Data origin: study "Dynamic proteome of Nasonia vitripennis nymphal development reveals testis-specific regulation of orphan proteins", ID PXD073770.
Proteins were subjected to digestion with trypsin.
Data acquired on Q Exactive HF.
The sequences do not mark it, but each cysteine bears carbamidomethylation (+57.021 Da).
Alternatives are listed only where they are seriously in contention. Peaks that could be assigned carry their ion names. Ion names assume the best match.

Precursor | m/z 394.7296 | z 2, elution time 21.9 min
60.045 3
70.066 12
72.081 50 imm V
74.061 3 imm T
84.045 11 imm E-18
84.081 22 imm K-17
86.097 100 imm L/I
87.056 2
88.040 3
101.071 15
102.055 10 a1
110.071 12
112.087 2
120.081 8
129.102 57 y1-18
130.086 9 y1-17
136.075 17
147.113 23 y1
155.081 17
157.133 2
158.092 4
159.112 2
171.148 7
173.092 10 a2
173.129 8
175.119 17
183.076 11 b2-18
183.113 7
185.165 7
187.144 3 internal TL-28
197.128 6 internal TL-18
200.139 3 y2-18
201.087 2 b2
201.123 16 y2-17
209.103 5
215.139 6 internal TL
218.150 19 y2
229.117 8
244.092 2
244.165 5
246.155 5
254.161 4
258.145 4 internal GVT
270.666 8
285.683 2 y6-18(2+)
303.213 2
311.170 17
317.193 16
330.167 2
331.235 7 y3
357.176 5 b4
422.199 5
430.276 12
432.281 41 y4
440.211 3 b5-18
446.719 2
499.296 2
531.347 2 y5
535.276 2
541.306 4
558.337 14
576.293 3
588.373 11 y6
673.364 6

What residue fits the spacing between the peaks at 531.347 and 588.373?
A residue mass of 57.021, that of glycine (G), matches the observed gap of 57.026.

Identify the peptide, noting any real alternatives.
#1 EAGVTLAK (very high)
Probable second peptide in the scan: LDQLAAR/2 at m/z 393.73, with y1 175.119, b2 229.117, y2 246.155, y3 317.193, y4 430.276, y5 558.337, y6 673.364